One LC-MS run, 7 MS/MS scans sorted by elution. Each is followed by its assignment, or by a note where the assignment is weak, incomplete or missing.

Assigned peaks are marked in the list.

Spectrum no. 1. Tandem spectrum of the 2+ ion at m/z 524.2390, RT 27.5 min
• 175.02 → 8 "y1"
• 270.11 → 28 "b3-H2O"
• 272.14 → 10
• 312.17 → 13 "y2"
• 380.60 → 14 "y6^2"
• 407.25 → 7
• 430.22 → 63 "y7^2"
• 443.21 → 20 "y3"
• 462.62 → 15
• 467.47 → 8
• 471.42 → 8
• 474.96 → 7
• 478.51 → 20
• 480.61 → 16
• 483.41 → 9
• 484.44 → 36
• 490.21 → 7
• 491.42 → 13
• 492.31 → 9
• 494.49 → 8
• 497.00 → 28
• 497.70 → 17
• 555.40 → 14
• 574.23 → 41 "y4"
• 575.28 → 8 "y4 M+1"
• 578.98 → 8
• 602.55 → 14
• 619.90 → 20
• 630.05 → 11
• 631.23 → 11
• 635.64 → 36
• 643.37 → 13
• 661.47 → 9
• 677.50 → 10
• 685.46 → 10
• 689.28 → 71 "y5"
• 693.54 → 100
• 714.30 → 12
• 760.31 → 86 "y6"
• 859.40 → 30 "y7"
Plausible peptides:
#1 STVAS(+27.99)MMHR, 90%
Backbone bonds with an ion: 7 of 8
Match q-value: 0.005

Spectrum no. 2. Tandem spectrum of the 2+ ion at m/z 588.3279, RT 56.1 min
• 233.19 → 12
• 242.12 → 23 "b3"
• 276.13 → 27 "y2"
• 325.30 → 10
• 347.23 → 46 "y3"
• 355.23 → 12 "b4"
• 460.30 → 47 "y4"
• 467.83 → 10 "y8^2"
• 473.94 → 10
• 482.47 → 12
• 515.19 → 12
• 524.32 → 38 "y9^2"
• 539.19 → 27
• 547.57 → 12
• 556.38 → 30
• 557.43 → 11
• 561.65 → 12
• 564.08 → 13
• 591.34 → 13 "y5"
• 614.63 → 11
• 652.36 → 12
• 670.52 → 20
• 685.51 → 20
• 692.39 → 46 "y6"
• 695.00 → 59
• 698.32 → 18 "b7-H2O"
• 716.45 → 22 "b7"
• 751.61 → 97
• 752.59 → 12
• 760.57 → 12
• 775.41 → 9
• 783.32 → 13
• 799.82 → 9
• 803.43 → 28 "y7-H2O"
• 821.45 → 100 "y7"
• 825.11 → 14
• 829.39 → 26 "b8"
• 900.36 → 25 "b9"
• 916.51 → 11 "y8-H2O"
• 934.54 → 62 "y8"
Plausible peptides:
#1 GAILT(+27.99)TMLATR, 90%
Backbone bonds with an ion: 8 of 10
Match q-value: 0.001

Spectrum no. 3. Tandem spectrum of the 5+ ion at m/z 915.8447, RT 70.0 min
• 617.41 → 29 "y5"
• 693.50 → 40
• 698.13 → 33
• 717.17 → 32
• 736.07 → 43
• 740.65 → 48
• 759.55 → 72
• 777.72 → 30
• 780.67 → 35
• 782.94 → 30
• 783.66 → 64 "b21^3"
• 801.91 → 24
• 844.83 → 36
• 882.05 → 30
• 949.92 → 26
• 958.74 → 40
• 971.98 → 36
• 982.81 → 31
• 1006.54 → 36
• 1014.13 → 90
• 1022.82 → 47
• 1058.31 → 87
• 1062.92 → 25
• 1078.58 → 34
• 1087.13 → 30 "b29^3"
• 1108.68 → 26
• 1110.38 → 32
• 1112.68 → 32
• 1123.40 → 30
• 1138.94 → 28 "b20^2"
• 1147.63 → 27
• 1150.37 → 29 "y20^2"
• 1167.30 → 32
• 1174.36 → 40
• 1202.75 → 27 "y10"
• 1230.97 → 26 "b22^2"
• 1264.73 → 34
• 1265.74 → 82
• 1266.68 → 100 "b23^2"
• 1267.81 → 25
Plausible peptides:
#1 KHEAFESDLAAHQ(+0.98)DRVEQIAAIAQELNELDYHDAVNVNDR, 20%
#2 KHEAFESDLAAHQDRVEQIAAIAQELN(+0.98)ELDYHDAVNVNDR, 15%
#3 KHEAFESDLAAHQDRVEQ(+0.98)IAAIAQELNELDYHDAVNVNDR, 15%
#4 KHEAFESDLAAHQDRVEQIAAIAQELNELDYHDAVN(+0.98)VNDR, 5%
The peaks do not settle the modification site.

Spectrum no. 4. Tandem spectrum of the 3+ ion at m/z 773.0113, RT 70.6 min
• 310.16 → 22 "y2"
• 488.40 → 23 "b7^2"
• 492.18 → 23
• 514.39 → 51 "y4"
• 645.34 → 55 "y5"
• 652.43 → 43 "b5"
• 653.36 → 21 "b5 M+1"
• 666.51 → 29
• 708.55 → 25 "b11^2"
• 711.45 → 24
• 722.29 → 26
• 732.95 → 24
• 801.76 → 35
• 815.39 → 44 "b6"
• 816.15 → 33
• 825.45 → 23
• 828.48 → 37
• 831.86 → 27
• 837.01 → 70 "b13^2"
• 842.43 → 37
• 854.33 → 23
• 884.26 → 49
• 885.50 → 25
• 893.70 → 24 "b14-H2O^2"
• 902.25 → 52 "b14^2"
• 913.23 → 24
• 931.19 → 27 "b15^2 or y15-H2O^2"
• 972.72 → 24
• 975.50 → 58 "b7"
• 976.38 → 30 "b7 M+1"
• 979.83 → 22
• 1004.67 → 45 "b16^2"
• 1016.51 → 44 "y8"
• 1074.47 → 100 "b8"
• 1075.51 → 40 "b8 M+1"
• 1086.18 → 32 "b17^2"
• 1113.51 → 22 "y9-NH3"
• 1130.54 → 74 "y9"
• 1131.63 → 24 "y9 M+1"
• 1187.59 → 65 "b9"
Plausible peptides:
#1 (+27.99)-SWHNVYC(+57.02)VINNQEMGFYK, 55%
#2 S(+27.99)WHNVYC(+57.02)VINNQEMGFYK, 30%
The peaks do not settle the modification site.

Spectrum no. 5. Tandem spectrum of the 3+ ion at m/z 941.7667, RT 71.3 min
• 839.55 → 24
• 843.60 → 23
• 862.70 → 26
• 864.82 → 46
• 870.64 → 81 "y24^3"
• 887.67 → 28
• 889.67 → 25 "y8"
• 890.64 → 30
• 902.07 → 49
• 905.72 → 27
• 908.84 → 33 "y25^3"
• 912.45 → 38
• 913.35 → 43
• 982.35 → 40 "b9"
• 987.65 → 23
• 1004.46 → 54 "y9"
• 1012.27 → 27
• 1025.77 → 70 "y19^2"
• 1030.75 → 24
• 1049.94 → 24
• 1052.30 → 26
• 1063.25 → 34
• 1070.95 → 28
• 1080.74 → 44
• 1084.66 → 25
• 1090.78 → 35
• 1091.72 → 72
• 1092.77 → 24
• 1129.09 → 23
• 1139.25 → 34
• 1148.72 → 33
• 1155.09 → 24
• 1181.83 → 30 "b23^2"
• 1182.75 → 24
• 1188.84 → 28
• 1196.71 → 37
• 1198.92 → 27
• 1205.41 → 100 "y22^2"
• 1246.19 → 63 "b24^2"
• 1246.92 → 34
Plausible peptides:
#1 VDTVNNMADELINSGHSDAATIAEWK and a sodium ion in place of a proton (+21.982 Da), position not fixed by the fragments, 40%

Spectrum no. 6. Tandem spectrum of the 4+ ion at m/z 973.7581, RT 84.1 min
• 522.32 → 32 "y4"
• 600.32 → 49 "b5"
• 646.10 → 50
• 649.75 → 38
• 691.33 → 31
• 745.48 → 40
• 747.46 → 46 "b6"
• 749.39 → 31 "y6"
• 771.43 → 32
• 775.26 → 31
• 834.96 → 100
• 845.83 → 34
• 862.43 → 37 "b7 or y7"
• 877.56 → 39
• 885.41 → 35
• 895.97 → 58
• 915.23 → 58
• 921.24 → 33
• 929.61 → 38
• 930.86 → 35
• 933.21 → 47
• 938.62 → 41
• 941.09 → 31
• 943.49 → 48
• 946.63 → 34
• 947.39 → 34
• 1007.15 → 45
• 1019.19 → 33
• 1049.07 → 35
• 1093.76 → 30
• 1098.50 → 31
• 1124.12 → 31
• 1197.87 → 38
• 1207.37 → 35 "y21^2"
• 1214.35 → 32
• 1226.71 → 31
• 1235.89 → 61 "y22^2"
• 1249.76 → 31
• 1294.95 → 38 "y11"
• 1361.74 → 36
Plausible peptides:
#1 DAWNIFDFVTVLGSITDILVTEFGNNFINLSFLR as its M+1 isotope, 85%
Backbone bonds with an ion: 7 of 33
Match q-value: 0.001

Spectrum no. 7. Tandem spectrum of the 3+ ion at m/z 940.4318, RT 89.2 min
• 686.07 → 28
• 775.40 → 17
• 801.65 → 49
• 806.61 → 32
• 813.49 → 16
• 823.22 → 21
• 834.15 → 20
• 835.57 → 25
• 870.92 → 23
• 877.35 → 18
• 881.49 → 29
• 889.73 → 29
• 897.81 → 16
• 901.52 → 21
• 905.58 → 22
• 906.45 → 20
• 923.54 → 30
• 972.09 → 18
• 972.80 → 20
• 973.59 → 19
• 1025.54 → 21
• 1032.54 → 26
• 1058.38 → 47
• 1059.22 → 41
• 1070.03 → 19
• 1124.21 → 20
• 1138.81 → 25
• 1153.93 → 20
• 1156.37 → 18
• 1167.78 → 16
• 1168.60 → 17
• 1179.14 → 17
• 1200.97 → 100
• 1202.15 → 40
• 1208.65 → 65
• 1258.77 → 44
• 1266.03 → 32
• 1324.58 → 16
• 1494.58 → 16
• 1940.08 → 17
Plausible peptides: unassigned

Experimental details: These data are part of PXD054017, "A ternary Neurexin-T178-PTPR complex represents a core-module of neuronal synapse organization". The study covers Mus musculus and Rattus norvegicus. For digestion, trypsin was used. Fragmentation technique: CID. Fragments were measured at unit resolution, so match them within 0.5 m/z.